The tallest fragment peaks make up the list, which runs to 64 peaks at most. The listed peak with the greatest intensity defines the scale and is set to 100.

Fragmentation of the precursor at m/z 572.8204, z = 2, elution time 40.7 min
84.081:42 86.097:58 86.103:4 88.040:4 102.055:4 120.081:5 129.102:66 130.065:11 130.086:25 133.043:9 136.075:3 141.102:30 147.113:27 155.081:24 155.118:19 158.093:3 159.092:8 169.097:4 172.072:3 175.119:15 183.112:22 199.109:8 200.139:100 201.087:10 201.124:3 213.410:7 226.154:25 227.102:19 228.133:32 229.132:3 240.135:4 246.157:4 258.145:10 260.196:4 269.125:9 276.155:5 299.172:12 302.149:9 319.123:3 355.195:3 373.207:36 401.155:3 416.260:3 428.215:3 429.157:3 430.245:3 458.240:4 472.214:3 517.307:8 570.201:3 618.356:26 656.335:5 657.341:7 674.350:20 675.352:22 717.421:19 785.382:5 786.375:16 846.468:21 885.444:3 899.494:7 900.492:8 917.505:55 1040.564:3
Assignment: NIAEVTTAVAR
How sure: 0.99
Could also be: none in contention
Calculated mass: 1143.6248 Da
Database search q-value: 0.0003
Precursor neutral mass: 1143.626 Da
Order not shown by the fragments: N1-I2, A8-V9
Annotation: 175.119 y1, 246.157 y2, 416.260 y4, 517.307 y5, 618.356 y6, 717.421 y7, 846.468 y8, 917.505 y9, 228.133 b2, 299.172 b3, 428.215 b4, 899.494 b9, 158.093 y1-NH3, 229.132 y2-NH3, 900.492 y9-NH3, 200.139 a2, 183.112 VT-H2O internal, 201.087 AE internal, 201.124 VT internal, 373.207 VTTA internal, 86.097 L/I immonium, 102.055 E immonium

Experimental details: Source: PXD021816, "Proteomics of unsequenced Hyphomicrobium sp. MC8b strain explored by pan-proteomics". Derived from Hyphomicrobium sp. MC8b. Conditions of this sample: strain: MC8b; material: cells; medium: mineral minimal medium; time: exponential phase; genome: PRJEB40967. Digestion protease: trypsin. The instrument was Q Exactive HF.